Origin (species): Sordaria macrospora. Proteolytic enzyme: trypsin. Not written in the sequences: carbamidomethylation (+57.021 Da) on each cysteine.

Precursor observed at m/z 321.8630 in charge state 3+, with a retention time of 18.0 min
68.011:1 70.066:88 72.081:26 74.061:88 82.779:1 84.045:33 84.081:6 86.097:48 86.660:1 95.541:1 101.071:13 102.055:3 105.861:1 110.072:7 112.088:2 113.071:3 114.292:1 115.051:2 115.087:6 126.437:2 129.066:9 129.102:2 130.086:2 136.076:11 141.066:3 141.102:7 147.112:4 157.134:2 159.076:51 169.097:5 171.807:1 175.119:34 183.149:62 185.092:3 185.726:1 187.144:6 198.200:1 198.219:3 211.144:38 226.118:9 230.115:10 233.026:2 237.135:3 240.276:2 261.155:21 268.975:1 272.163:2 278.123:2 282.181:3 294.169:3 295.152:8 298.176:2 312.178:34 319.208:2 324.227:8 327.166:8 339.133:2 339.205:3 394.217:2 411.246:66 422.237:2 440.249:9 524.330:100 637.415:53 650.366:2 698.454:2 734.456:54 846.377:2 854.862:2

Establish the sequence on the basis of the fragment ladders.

Precursor neutral mass is 962.567 Da (m/z 321.8630, charge state 3+).

For the y series, read from the C-terminus and start from water plus a proton (19.018):
y1 175.119: +156.101 = R
y2 312.178: +137.059 = H
y3 411.246: +99.068 = V
y4 524.330: +113.084 = L/I
y5 637.415: +113.085 = L/I
Last y -> MH+ (whole peptide): 326.16 = a gap, left open

The b-ion series, read from the N-terminus, with a start of 1.007 (one proton):
b2 159.076: +158.069 = possibly A + S, or G + T
b3 230.115: +71.039 = A
b4 327.166: +97.051 = P
b5 440.249: +113.083 = L/I

What the steps support is [158.069]APLLVHR; they leave the rest open. Any L could be I.

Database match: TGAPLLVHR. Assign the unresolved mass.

158.069 Da is TG, whose residues add up to 158.069.
Peptide mass: 962.566 Da (calculated).

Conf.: 0.99
Explained peaks: immonium P at 70.066; immonium V at 72.081; a1 at 74.061; immonium L/I at 86.097; internal-GA-CO at 101.071; immonium H at 110.072; immonium R-NH3 at 112.088; internal-GA at 129.066; b2-H2O at 141.066; internal-AP-CO at 141.102; b2 at 159.076; internal-AP at 169.097; y1 at 175.119; internal-PL-CO at 183.149; internal-PL at 211.144; internal-GAP at 226.118; b3 at 230.115; internal-VH at 237.135; internal-APL at 282.181; y2-H2O at 294.169; y2-NH3 at 295.152; y2 at 312.178; y5++ at 319.208; internal-PLL at 324.227; b4 at 327.166; internal-GAPL at 339.205; y3-NH3 at 394.217; y3 at 411.246; b5-H2O at 422.237; b5 at 440.249; y4 at 524.330; y5 at 637.415